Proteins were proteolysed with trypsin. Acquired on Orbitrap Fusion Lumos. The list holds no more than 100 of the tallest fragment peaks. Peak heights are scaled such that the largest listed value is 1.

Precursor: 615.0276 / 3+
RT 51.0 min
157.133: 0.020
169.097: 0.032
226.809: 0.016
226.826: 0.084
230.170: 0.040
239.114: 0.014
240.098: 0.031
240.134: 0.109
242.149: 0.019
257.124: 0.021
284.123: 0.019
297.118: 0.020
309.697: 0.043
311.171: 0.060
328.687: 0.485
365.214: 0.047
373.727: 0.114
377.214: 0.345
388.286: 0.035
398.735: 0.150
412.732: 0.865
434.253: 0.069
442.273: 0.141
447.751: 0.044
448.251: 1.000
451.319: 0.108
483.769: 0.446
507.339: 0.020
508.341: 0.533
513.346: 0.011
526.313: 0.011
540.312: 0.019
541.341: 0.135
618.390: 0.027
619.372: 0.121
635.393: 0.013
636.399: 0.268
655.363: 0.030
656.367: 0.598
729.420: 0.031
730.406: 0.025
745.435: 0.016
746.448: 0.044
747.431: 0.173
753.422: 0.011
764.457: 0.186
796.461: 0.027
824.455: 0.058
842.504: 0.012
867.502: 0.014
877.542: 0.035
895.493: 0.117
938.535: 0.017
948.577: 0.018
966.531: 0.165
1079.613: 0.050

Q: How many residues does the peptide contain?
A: 12 amino acid residues.

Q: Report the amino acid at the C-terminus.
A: Lysine (K).

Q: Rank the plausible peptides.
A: (+304.21)-HVDPAAAIQQGK(+304.21) (confidence 99%)

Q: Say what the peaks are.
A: 169.10 int. PA; 240.13 int. PAA; 242.15 int. IQ; 257.12 int. QQ; 284.12 int. DPA; 311.17 int. PAAA; 328.69 b3++; 377.21 b4++; 412.73 b5++; 442.27 b1+; 448.25 b6++; 451.32 y1+; 483.77 b7++; 508.34 y2+; 513.35 a2+; 540.31 b8++; 541.34 b2+; 618.39 y3-H2O+; 619.37 y3-NH3+; 636.40 y3+; 656.37 b3+; 746.45 y4-H2O+; 747.43 y4-NH3+; 753.42 b4+; 764.46 y4+; 796.46 a5+; 824.46 b5+; 867.50 a6+; 877.54 y5+; 895.49 b6+; 938.54 a7+; 948.58 y6+; 966.53 b7+; 1079.61 b8+

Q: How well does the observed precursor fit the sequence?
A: We calculate m/z 615.0276, so the error is +0.1 ppm.

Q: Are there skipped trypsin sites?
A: None present.